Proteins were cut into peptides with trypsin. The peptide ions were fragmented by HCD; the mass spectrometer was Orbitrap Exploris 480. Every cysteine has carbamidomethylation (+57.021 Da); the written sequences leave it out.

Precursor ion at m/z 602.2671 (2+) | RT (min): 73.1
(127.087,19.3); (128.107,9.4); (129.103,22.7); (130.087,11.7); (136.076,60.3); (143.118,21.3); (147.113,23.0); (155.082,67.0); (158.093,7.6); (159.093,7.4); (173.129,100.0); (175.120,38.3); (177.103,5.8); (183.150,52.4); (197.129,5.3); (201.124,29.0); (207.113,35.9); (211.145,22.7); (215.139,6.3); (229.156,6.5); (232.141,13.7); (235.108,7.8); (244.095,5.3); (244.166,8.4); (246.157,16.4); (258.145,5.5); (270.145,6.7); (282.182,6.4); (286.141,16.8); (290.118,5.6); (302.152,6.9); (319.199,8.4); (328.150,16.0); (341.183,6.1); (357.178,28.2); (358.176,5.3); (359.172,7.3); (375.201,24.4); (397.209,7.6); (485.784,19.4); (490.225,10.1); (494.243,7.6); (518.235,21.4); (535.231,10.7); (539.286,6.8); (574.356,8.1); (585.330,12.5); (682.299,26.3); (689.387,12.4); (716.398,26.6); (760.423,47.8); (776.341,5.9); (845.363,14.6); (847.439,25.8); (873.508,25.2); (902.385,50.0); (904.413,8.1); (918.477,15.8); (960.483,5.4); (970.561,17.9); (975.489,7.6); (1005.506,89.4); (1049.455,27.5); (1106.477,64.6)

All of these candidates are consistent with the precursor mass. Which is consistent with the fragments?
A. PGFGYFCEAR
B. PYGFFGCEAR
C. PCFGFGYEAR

A
b and y ions matched to peaks: 12 for A, 5 for B and 4 for C.

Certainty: 99%
Fragment assignments: 155.08 (b2+), 1106.48 (y9+), 136.08 (imm(Y)), 902.39 (y7+), 175.12 (y1+), 1049.46 (y8+), 682.30 (y5+), 375.20 (y3+), 127.09 (a2+), 246.16 (y2+), 845.36 (y6+), 535.23 (y4+), 158.09 (y1-NH3+), 359.17 (b4+), 302.15 (b3+), 358.18 (y3-NH3+)